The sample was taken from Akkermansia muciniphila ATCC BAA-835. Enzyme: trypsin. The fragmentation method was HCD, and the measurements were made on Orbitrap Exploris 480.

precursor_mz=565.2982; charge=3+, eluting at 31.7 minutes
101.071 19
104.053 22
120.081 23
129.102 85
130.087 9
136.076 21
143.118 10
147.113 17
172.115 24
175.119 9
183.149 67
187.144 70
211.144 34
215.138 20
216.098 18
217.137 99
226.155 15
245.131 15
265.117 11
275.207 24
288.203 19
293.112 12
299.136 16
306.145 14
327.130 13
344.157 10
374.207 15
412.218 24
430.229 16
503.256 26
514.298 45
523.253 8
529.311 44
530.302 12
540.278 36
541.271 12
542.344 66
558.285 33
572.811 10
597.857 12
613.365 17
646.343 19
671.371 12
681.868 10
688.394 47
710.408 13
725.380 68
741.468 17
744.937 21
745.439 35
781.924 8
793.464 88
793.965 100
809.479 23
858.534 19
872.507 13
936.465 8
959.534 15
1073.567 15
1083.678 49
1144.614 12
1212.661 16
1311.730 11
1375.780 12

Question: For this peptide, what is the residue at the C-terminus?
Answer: It is arginine (R).

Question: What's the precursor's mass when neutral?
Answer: 1692.873 Da, the result of (m/z minus 1.00728) times 3.

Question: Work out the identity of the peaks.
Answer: y1 +R = 175.119 | y2 +L = 288.203 | y4 +PE = 514.298 | y5 +V = 613.365 | y6 +K = 741.468 | y7 +M = 872.507 | y8 +S = 959.534 | y9 +N = 1073.567 | y10 +A = 1144.614 | y10^2 = 572.811 | y11^2 +F = 646.343 | y12^2 +A = 681.868 | y13^2 +S = 725.380 | y14^2 +I = 781.924 | b2 +MI = 245.131 | b10^2 = 541.271 | a2 = 217.137 | int. SAF = 306.145 | imm M = 104.053 | imm F = 120.081

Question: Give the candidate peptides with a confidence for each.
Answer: MISAFANSMKVPELR, 99%
Another precursor seems to contribute: TLQSGAIPIYEPKLEELVKK/4 at m/z 564.83, with y1 = 147.113 | b2 = 215.138 | y2 = 275.207 | b4 = 430.229 | b6 = 558.285 | b7 = 671.371 | y7 = 858.534 | y9 = 1083.678 | y11 = 1375.780